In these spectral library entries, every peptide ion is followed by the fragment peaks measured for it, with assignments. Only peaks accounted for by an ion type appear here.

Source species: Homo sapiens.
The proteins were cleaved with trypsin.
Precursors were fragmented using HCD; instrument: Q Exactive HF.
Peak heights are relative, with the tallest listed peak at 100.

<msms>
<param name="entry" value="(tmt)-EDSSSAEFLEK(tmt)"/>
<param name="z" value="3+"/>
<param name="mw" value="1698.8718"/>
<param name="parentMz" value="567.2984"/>
<mz>120.081 505.318 376.275 935.415 735.335 230.170 717.325 806.372 618.402 474.239 648.303 907.420 487.307 707.340 778.377 561.272 765.470 788.362 630.292 359.212 201.087 620.308 331.217 1054.489 1082.482 533.277 917.403 159.076 543.261</mz>
<intensity>100 78 58 51 36 35 33 33 28 24 16 15 14 13 13 12 12 10 10 8 6 6 4 3 3 3 3 2 2</intensity>
<annotation>"imm. F" "y2+" "y1+" "b7+" "b5+" "tag ion" "b5-H2O+" "b6+" "y3+" "b2+" "b4+" "a7+" "y2-H2O+" "a5+" "a6+" "b3+" "y4+" "b6-H2O+" "b4-H2O+" "b1+" "internal AE" "a4+" "a1+" "a8+" "b8+" "a3+" "b7-H2O+" "internal SA" "b3-H2O+"</annotation>
</msms>
Confidence: 99%

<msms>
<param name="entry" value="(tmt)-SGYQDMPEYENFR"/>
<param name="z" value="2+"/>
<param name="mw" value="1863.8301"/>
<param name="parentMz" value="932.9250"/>
<mz>780.372 230.170 1085.472 175.119 136.076 227.102 911.413 509.292 537.287 954.431 120.081 374.223 436.230 317.202 728.336 665.345 289.207 199.108 419.204 519.208 158.092 390.166 322.187 293.113 305.161 1137.510 234.124 407.156 637.352 358.143 244.093 883.417 1068.444 112.087 762.361 1548.639 346.229 265.118 262.118 565.273</mz>
<intensity>100 66 34 32 31 26 26 22 19 19 19 18 17 16 16 14 14 12 12 10 9 9 9 9 9 9 9 7 7 6 6 6 5 4 4 3 3 3 3 3</intensity>
<annotation>"b5+" "tag ion" "y8+" "y1+" "imm. Y" "internal PE" "b6+" "a3+" "b3+" "y7+" "imm. F" "b2+" "y3+" "b1+" "y5+" "b4+" "a1+" "internal PE-CO" "y3-NH3+" "internal PEYE" "y1-NH3+" "internal PEY" "y2+" "internal EY" "y2-NH3+" "b8+" "internal NF-CO" "internal YQD" "a4+" "internal MPE" "internal QD" "a6+" "y8-NH3+" "imm. R-NH3" "b5-H2O+" "y12+" "a2+" "internal EY-CO" "internal NF" "y4+"</annotation>
</msms>
Confidence: 99%

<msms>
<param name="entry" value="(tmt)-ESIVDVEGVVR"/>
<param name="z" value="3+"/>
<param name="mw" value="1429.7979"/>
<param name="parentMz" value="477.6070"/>
<mz>773.423 446.245 559.328 430.277 175.119 531.334 359.212 658.392 187.108 257.160 418.250 215.103 230.170 541.314 428.234 158.092 286.140 274.187 187.071 331.217 401.167 157.097 373.256 229.118 201.123 413.250 630.402 872.486 169.061 256.166 112.087 542.293 268.129 385.208 755.408 356.229</mz>
<intensity>100 95 79 74 50 39 31 29 27 21 17 16 14 13 12 12 11 11 8 8 7 5 5 5 5 5 4 3 3 3 3 3 3 3 3 2</intensity>
<annotation>"b5+" "b2+" "b3+" "y4+" "y1+" "a3+" "b1+" "b4+" "internal VD-CO" "y2-NH3+" "a2+" "internal VD" "tag ion" "b3-H2O+" "b2-H2O+" "y1-NH3+" "internal VEG" "y2+" "internal EG" "a1+" "internal DVEG" "internal GV" "y3+" "internal VE" "internal SI" "y4-NH3+" "a4+" "b6+" "internal EG-H2O" "internal GVV" "imm. R-NH3" "y5-NH3+" "internal VEG-H2O" "internal VEGV" "b5-H2O+" "y3-NH3+"</annotation>
</msms>
Confidence: 99%